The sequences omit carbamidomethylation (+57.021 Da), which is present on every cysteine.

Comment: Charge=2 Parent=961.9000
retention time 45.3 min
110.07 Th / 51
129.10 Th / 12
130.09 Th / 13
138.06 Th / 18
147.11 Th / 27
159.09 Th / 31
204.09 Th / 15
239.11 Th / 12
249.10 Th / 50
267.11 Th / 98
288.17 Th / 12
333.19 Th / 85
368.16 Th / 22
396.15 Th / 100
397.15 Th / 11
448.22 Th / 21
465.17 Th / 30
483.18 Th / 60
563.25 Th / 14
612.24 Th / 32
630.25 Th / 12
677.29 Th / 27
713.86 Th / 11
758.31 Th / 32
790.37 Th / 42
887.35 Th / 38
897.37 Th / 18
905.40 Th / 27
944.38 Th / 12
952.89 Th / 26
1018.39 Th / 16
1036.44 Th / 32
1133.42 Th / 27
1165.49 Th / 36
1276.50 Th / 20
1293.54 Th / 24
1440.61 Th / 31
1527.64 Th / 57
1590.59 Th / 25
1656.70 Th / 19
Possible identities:
- [Acetyl]-SHESFQEMDLNDDWK | confident, 99%
PTMs: acetylation on the N-terminus
Theoretical neutral mass: 1921.7789 Da
Explained intensity: 92%
Neutral mass: 1921.785 Da
Order not shown by the fragments: none
Marked peaks:
* 110.07 = imm. H
* 129.10 = y1-H2O
* 130.09 = y1-NH3
* 147.11 = y1
* 159.09 = imm. W
* 239.11 = a2
* 249.10 = b2-H2O
* 267.11 = b2
* 333.19 = y2
* 368.16 = a3
* 396.15 = b3
* 448.22 = y3
* 465.17 = b4-H2O
* 483.18 = b4
* 563.25 = y4
* 612.24 = b5-H2O
* 630.25 = b5
* 677.29 = y5
* 758.31 = b6
* 790.37 = y6
* 887.35 = b7
* 897.37 = y14++
* 905.40 = y7
* 952.89 = p-H2O++
* 1018.39 = b8
* 1036.44 = y8
* 1133.42 = b9
* 1165.49 = y9
* 1276.50 = y10-NH3
* 1293.54 = y10
* 1440.61 = y11
* 1527.64 = y12
* 1590.59 = b13

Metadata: Taxon: Homo sapiens. Protein cleavage by trypsin. Which fragmentation method? HCD.